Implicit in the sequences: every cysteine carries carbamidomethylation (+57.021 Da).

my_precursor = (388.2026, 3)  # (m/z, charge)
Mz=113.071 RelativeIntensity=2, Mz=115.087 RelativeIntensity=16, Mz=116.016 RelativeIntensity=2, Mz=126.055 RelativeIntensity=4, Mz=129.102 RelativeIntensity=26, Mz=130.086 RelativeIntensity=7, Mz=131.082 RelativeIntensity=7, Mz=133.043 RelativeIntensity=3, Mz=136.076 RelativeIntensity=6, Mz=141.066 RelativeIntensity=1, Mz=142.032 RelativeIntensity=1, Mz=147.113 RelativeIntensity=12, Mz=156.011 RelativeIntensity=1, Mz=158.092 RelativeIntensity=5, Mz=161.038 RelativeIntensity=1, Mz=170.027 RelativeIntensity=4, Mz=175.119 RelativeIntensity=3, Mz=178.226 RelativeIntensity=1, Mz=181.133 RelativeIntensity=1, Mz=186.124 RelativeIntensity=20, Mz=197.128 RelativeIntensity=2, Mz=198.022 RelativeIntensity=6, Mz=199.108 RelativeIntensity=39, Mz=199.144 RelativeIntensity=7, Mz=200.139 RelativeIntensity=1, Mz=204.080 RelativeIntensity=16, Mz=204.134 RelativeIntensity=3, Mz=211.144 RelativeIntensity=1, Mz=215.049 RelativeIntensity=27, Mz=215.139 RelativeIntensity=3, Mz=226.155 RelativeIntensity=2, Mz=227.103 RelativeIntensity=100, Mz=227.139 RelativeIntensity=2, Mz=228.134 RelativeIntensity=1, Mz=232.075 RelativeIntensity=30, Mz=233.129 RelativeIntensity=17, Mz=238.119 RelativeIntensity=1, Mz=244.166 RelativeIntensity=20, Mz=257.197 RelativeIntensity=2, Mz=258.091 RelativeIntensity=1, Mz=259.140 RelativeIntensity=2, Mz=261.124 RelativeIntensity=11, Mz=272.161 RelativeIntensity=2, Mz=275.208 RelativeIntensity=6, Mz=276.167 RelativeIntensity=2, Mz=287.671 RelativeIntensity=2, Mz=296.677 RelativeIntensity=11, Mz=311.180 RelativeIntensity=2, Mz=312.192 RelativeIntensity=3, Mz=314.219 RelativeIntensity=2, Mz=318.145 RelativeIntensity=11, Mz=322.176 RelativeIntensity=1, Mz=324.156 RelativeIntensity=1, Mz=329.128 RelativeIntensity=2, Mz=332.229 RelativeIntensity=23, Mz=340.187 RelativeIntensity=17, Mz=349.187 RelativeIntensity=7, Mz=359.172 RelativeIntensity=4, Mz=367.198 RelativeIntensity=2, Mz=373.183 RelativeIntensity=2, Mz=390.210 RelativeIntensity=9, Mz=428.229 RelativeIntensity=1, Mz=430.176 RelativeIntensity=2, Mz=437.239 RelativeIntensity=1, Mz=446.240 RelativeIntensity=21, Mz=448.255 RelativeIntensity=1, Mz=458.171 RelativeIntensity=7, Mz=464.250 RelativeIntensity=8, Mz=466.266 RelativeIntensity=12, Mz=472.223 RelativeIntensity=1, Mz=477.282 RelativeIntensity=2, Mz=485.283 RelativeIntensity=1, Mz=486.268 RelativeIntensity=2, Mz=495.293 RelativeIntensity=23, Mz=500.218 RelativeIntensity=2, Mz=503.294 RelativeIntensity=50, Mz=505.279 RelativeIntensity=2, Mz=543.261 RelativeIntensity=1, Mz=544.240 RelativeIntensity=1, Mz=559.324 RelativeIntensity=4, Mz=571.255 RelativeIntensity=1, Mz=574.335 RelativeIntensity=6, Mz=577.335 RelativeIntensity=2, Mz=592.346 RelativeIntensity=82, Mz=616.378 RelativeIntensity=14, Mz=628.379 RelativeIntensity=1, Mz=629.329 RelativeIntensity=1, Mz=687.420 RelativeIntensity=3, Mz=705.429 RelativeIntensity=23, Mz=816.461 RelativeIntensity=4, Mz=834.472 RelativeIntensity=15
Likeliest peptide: ACPEIPYGKK
Match confidence: confident
Calculated mass: 1161.5852 Da
Precursor mass error: +0.6 ppm
Intensity explained: 46%
Cleavages seen: 8 of 9
Observed mass: 1161.586 Da
Order taken from the database: A1-C2
Labelled peaks:
y1-H2O	129.102
y1-NH3	130.086
immonium C(cam)	133.043
immonium Y	136.076
y1	147.113
a2	204.080
b2	232.075
y2-H2O	257.197
y2	275.208
y5++	296.677
y8+++	311.180
y3-H2O	314.219
PYG internal	318.145
PEI-H2O internal	322.176
b3	329.128
y3	332.229
PEI internal	340.187
YGK internal	349.187
a4	430.176
PEIP internal	437.239
PYGK internal	446.240
b4	458.171
y8++	466.266
y4-H2O	477.282
y4	495.293
CPEI internal	500.218
a5	543.261
b5	571.255
y5	592.346
y6	705.429
y7-H2O	816.461
y7	834.472

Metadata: The specimen is from Plasmodium berghei anka. Sample conditions: strain: ANKA; extract: anti-HA co-immunoprecipitation.